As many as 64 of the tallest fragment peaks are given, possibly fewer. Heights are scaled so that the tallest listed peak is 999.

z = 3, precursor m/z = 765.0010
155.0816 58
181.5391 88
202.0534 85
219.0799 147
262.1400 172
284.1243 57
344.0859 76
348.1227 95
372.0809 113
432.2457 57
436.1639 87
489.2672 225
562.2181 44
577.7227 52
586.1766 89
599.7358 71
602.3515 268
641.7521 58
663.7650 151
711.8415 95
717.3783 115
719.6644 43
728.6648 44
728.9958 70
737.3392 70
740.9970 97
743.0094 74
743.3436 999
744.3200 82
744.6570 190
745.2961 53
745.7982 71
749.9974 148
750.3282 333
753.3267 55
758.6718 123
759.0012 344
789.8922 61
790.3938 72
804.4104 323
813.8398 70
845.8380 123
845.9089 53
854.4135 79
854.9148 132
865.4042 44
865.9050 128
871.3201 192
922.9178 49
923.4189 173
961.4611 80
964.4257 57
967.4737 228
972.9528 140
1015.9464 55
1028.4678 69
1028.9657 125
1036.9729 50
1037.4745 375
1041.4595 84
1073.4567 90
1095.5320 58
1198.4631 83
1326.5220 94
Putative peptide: AM[Oxidation]EVDERPTEQYSDIGGLDK with an aluminium ion in place of three protons (+23.958 Da); the site is not settled (confidence 90%)
Taxon: Homo sapiens | Precursor neutral mass: 2291.981 Da
Ions assigned:
- 759.0012: parent-H2O+++
- 804.4104: y8
- 602.3515: y6
- 967.4737: y9
- 489.2672: y5
- 871.3201: b7
- 262.1400: y2
- 663.7650: b11++
- 219.0799: b2
- 854.9148: y15++ isotope
- 1028.9657: y18-H2O++
- 717.3783: y7
- 372.0809: b3
- 711.8415: y13++
- 1326.5220: b11
- 586.1766: b5
- 436.1639: b7++
- 1198.4631: b10
- 961.4611: y17++
- 854.4135: y15++
- 344.0859: a3
- 790.3938: y14++ isotope
- 745.7982: b12++ isotope
- 599.7358: b10++
- 789.8922: y14++
- 1095.5320: y10
- 155.0816: b2-CH4SO
- 432.2457: y4
- 745.2961: b12++

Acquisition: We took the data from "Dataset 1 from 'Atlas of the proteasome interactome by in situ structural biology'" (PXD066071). The sample under study is from Homo sapiens. Sample details: treatment: in situ SDA crosslinking with UV; fraction: SEC fraction 7. Protease used: trypsin. The peptides were measured on Orbitrap Eclipse.